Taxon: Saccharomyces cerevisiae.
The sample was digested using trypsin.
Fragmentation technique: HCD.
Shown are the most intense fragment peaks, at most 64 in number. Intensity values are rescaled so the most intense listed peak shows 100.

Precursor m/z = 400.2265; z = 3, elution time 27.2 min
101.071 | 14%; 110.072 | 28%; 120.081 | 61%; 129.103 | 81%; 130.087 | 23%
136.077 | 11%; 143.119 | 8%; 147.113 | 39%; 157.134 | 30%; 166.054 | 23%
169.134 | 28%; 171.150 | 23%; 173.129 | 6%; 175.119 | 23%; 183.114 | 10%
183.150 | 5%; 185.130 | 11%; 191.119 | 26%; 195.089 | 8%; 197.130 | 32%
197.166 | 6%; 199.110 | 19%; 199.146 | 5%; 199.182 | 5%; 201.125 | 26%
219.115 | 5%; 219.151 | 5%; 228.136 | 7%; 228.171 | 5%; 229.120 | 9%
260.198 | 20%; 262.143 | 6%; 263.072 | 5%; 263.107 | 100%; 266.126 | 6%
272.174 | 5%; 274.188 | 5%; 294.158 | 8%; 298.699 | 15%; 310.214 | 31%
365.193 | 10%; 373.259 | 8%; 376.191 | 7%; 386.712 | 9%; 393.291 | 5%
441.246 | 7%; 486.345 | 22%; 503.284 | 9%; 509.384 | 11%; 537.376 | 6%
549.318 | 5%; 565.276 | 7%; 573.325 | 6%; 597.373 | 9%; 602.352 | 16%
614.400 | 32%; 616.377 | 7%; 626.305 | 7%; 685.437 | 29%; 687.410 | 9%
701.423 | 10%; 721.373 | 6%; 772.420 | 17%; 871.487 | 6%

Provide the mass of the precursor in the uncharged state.
From (m/z − 1.00728) × 3 we get 1197.658 Da.

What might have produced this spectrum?
1. AFVGHAIAGDIK, 99%

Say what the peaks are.
imm. H: 110.072
imm. F: 120.081
y1-H2O+: 129.103
y1-NH3+: 130.087
y1+: 147.113
a2+: 191.119
b2+: 219.115
y2+: 260.198
internal GHA: 266.126
internal VGH: 294.158
internal VGHA: 365.193
y9++: 441.246
y5+: 503.284
y6+: 616.377
y7+: 687.410
Likely also present: LAQLVVR (2+, m/z 399.76): y1+ 175.119, b2+ 185.130, y2+ 274.188, y3+ 373.259, y4+ 486.345, y5+ 614.400, y6+ 685.437